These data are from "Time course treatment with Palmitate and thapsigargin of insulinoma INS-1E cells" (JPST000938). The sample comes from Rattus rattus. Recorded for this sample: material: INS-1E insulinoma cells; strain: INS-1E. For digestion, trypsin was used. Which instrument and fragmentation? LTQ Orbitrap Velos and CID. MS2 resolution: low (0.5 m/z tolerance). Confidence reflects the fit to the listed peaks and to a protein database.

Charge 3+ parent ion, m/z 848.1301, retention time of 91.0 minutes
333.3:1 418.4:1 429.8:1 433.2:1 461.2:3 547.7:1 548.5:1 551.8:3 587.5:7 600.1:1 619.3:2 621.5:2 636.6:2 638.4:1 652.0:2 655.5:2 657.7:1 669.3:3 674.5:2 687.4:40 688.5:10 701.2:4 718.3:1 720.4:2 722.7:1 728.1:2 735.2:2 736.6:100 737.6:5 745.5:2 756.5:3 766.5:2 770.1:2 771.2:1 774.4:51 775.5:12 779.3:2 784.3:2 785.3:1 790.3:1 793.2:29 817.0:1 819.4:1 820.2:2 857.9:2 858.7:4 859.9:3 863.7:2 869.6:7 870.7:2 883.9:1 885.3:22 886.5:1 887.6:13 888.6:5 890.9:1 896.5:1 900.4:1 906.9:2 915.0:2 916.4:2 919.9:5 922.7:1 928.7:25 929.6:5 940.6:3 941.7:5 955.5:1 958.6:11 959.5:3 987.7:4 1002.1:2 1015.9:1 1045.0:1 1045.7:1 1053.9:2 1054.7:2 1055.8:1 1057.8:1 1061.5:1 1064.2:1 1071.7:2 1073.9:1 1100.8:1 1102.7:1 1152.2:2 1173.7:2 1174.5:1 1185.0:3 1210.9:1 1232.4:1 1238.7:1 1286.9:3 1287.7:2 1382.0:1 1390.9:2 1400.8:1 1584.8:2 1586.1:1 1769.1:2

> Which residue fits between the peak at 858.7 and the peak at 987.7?
Subtraction gives 129.0, which matches the residue mass of glutamate (E) (129.0).

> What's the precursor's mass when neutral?
With 1.00728 as the proton mass, (m/z − 1.00728) × 3 = 2541.368 Da.

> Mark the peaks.
461.2 is y4, 687.4 is y6 +PE, 774.4 is y7 +S, 887.6 is y8 +L, 958.6 is y9 +A, 745.5 is b4, 858.7 is b5 +L, 987.7 is b6 +E, 1173.7 is b8 +DA, 587.5 is b8^2, 1286.9 is b9 +L, 701.2 is b10^2 +N, 736.6 is b11^2 +A, 793.2 is b12^2 +L, 885.3 is b14^2 +AL, 928.7 is b15^2 +S, 669.3 is y6-H2O, 756.5 is y7-H2O, 869.6 is y8-H2O, 940.6 is y9-H2O, 941.7 is y9-NH3, 1054.7 is y10-NH3, 688.5 is y6+i, 775.5 is y7+i, 870.7 is y8-H2O+i, 888.6 is y8+i, 959.5 is y9+i, 1055.8 is y10-NH3+i

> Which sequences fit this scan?
#1 [+304.2054]-QIQALEDALNALALSPEQGTR (99%)

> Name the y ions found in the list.
y4, y6, y7, y8 and y9.

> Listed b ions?
b4, b5, b6, b8, b9, b10, b11, b12, b14 and b15.